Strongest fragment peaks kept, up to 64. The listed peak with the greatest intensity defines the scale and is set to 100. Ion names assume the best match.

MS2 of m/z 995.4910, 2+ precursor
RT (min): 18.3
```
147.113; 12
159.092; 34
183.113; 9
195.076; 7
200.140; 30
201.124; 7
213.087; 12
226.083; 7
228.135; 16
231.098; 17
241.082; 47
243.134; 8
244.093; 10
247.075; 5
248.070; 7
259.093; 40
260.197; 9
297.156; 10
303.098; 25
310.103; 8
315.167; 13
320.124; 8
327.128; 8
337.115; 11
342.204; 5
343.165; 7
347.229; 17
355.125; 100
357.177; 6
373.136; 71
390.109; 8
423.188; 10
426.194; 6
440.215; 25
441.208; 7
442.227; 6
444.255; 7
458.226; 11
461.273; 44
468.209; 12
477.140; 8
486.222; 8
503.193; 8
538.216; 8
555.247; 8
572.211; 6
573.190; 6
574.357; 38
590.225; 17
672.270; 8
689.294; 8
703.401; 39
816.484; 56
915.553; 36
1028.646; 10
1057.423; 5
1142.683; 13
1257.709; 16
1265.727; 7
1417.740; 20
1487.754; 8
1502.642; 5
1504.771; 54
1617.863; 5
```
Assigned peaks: {"147.113": "y1", "260.197": "y2", "347.229": "y3", "461.273": "y4", "574.357": "y5", "703.401": "y6", "816.484": "y7", "915.553": "y8", "1028.646": "y9", "1142.683": "y10", "1257.709": "y11", "1417.740": "y12", "1504.771": "y13", "1617.863": "y14", "259.093": "b2", "373.136": "b3", "486.222": "b4", "1487.754": "y13-NH3", "241.082": "b2-H2O", "355.125": "b3-H2O", "468.209": "b4-H2O", "555.247": "b5-H2O", "1057.423": "b9-H2O", "231.098": "a2", "458.226": "a4", "183.113": "internal IS-H2O", "200.140": "internal NI-CO", "201.124": "internal IS", "226.083": "internal EN-H2O", "228.135": "internal NI", "243.134": "internal LE", "244.093": "internal EN", "248.070": "internal SC[+57.0215]", "297.156": "internal NIS-H2O", "315.167": "internal NIS", "342.204": "internal VLE", "343.165": "internal DNL", "357.177": "internal ENI", "390.109": "internal C[+57.0215]DN", "477.140": "internal SC[+57.0215]DN", "503.193": "internal C[+57.0215]DNL"}
Peptide: EENISC[+57.0215]DNLVLEINSLK
Probability: 99%
Monoisotopic mass: 1988.9725 Da
Precursor mass error: -2.5 ppm
Share of listed intensity explained: 78%
Bonds covered: 15 of 16
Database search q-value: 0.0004
Source protein: Translation initiation factor eIF2B subunit epsilon (EIF2B5, Q13144)
Order taken from the database: none

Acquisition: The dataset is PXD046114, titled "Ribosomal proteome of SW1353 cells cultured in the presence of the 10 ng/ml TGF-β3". The specimen is from Homo sapiens. Proteolytic enzyme: trypsin. Data were collected on Q Exactive HF.